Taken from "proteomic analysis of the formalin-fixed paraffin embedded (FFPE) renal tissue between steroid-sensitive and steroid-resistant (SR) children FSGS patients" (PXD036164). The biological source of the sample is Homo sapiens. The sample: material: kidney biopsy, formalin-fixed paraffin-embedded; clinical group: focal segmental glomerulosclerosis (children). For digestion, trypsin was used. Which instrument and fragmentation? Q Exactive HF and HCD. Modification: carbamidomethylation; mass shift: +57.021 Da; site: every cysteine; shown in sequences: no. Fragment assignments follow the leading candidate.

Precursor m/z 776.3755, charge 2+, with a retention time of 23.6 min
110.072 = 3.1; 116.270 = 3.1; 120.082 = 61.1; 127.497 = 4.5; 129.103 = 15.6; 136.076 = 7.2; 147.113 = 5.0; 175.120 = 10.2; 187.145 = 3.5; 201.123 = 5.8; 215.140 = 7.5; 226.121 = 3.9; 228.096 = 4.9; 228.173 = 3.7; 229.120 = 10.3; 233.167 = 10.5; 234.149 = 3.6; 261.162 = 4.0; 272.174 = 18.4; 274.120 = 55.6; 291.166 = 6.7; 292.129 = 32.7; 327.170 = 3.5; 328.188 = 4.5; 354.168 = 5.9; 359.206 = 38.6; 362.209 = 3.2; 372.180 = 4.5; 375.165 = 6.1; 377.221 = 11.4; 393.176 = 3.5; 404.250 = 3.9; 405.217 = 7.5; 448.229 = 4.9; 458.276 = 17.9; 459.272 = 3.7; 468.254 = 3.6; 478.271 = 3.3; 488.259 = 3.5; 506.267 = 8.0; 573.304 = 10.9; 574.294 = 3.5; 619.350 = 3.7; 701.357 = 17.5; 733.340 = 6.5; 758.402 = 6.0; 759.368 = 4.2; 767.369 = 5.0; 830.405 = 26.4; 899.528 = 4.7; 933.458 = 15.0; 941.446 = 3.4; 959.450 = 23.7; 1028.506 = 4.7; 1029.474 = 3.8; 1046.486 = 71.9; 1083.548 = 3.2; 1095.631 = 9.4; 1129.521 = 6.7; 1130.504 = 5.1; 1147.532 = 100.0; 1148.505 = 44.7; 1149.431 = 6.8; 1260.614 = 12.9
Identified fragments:
mz,ion
175.120,y1
272.174,y2
359.206,y3
458.276,y4
573.304,y5
701.357,y6
830.405,y7
959.450,y8
1046.486,y9
1147.532,y10
1260.614,y11
292.129,b3
405.217,b4
506.267,b5
941.446,y8-H2O
1129.521,y10-H2O
1130.504,y10-NH3
274.120,b3-H2O
488.259,b5-H2O
377.221,a4
478.271,a5
767.369,p-H2O++
187.145,internal-IT-CO
215.140,internal-IT
233.167,internal-FI-CO
261.162,internal-FI
362.209,internal-FIT
120.082,F immonium
Peptide matches:
1. GSFITSEEQDVSPR - very strong, 99%
Elemental formula: C65H102N18O26; Explained intensity: 71%; Protein's organism: Homo sapiens; Neutral mass: 1550.736 Da; Order not fixed by the main ion series: G1-F3